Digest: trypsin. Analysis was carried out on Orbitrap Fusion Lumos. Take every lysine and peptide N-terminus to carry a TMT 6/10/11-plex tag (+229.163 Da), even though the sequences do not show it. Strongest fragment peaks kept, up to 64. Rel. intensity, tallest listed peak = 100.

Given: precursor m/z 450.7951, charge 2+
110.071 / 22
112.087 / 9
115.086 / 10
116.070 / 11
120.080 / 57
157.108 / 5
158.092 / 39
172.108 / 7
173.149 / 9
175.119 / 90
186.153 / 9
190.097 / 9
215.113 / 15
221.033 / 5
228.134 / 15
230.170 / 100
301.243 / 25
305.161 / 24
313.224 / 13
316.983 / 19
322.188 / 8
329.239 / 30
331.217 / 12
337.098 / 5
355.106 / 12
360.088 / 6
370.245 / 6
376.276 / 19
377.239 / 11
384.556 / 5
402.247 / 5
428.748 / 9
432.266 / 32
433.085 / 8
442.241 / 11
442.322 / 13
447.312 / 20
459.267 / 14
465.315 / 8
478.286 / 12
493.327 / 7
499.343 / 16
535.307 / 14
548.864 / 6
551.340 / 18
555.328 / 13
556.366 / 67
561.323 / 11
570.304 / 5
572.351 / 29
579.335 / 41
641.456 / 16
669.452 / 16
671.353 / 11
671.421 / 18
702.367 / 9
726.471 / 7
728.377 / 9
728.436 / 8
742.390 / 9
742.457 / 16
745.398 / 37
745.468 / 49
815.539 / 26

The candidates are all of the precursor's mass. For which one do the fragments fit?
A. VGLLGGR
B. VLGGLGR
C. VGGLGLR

B, namely VLGGLGR. b and y ion matches: 7 for A, 10 for B and 5 for C.

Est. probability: 0.99
Peaks accounted for: cleaved tag 230.170 | y1 175.119 | b4 556.366 | y1-NH3 158.092 | b1 329.239 | y6 572.351 | a1 301.243 | b5 669.452 | a5 641.456 | b3 499.343 | y2-NH3 215.113 | internal LGG 228.134 | y5 459.267 | y6-NH3 555.328 | b2 442.322 | y5-NH3 442.241 | immonium R-NH3 112.087 | b6 726.471 | y4 402.247 | y1-H2O 157.108